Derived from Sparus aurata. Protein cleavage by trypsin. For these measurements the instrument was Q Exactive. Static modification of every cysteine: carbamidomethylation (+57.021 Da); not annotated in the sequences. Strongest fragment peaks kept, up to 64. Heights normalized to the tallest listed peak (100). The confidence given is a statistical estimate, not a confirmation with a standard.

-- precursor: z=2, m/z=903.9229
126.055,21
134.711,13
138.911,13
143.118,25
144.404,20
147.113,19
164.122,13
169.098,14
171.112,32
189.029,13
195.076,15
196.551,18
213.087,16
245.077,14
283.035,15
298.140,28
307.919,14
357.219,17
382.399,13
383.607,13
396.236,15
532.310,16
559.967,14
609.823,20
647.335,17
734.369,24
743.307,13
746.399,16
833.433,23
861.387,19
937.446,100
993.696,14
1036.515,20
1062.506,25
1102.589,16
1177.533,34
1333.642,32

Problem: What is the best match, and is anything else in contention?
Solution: AVETTQDNDSVDSQAVK
Estimated probability: 99%
Not ruled out: none close

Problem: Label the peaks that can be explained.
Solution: 143.118 = a2+, 147.113 = y1+, 171.112 = b2+, 532.310 = y5+, 647.335 = y6+, 746.399 = y7+, 833.433 = y8+, 1062.506 = y10+, 1177.533 = y11+

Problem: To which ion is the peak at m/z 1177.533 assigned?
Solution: The signal at m/z 1177.533 corresponds to y11+, namely the last 11 residues (DNDSVDSQAVK), charge 1+.